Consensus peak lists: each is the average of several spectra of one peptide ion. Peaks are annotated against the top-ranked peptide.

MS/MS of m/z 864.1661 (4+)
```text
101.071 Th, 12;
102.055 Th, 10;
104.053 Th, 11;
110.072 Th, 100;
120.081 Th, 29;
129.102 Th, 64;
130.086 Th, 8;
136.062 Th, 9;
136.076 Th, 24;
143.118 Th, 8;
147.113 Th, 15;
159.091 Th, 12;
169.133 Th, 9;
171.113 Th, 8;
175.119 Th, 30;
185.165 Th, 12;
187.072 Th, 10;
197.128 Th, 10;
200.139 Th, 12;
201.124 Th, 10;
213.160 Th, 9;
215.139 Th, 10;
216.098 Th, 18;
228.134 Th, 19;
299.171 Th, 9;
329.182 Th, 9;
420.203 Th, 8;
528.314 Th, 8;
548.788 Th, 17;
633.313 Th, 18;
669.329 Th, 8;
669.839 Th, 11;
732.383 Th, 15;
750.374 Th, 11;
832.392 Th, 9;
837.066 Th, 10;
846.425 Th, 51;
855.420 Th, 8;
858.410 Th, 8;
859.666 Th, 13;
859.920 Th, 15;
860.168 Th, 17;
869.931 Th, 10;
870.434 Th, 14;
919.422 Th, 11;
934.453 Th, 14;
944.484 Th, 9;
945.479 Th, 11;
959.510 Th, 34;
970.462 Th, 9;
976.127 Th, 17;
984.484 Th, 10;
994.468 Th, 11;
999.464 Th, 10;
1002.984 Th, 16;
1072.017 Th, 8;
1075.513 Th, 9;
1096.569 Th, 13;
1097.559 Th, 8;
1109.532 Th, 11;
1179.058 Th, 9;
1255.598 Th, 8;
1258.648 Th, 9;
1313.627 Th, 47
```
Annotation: 101.07 imm. Q, 102.06 imm. E, 104.05 imm. M, 110.07 imm. H, 120.08 imm. F, 136.08 imm. Y, 143.12 internal-GL-CO, 171.11 internal-GL, 175.12 y(1), 187.07 internal-EG, 200.14 internal-LN-CO, 201.12 internal-SI, 228.13 internal-LN, 420.20 y(3), 548.79 y(9)++, 633.31 y(5), 669.84 y(12)++, 732.38 y(6), 832.39 b(23)+++, 837.07 y(22)+++, 846.43 y(7), 859.67 prec-H2O++++, 859.92 prec-H2O++++ 13C, 860.17 prec-H2O++++ 13C2, 869.93 y(16)++, 870.43 y(16)++ 13C, 934.45 y(17)++, 945.48 b(9), 959.51 y(8), 984.48 b(10)-H2O, 994.47 y(18)-NH3++, 999.46 y(27)+++, 1002.98 y(18)++, 1075.51 y(29)+++, 1096.57 y(9), 1097.56 y(9) 13C
Ranking:
#1 KTN(+0.98)LAGLMDGYFHHEASIEGGQHLNVNVMNR, probable, 90%
PTMs: deamidation on N3 | Molecular formula: C148H229N45O47S2 | Theoretical neutral mass: 3452.6354 Da | Intensity explained: 63% | Bonds covered: 14 of 30 | Protein match: Formate acetyltransferase 1 (pflB, P09373) | Residues: 683-713 | Residues whose order the peaks leave open: K1-T2, N3-L4, A5-D9, G10-H13, A16-E19, G20-Q22, N27-V28, M29-N30

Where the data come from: The sample comes from Escherichia coli. Fragmentation was carried out by HCD.